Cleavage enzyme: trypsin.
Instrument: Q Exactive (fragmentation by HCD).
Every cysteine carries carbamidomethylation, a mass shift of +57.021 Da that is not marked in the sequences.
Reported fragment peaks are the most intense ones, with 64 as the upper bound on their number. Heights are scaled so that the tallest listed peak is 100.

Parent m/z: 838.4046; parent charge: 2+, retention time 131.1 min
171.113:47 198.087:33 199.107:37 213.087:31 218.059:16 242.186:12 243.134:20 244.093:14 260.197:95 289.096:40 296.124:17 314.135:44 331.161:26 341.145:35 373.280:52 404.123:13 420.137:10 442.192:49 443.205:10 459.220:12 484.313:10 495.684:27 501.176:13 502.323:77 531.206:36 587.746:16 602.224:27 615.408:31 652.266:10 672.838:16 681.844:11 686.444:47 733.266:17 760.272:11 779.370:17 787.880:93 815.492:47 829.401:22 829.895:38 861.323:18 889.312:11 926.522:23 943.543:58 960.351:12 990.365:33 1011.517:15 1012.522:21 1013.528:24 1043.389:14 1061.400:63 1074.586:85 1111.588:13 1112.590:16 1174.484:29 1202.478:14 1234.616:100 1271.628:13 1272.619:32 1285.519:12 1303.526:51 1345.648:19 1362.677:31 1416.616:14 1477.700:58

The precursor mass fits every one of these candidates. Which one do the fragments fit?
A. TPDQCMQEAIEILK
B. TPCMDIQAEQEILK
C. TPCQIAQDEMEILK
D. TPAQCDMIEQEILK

TPDQCMQEAIEILK (A).

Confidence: confident, 99%
Peak identities: y_10 at 1234.62, y_2 at 260.20, y_13 2+ at 787.88, y_9 at 1074.59, y_4 at 502.32, b_9 at 1061.40, y_8 at 943.54, y_12 at 1477.70, y_3 at 373.28, b_11 at 1303.53, b_4 at 442.19, a_2 at 171.11, y_6 at 686.44, y_7 at 815.49, b_3 at 314.14, internal QC at 289.10, parent-NH3 2+ at 829.90, b_2 at 199.11, internal PDQ at 341.15, b_8 at 990.37, y_11 at 1362.68, y_5 at 615.41, internal PD at 213.09, b_10 at 1174.48, b_5 at 602.22, y_8-NH3 at 926.52, parent-H2O 2+ at 829.40, internal IE at 243.13, y_11-NH3 at 1345.65, b_7 at 861.32, b_6 at 733.27, y_13-NH3 2+ at 779.37, b_3-H2O at 296.12, y_11-H2O 2+ at 672.84, b_9-H2O at 1043.39, internal DQ at 244.09, b_12 at 1416.62, internal DQC at 404.12, internal PDQC at 501.18, b_11-H2O at 1285.52, y_2-H2O at 242.19, internal PDQCMQ at 760.27, y_11 2+ at 681.84, y_4-H2O at 484.31, internal QCM at 420.14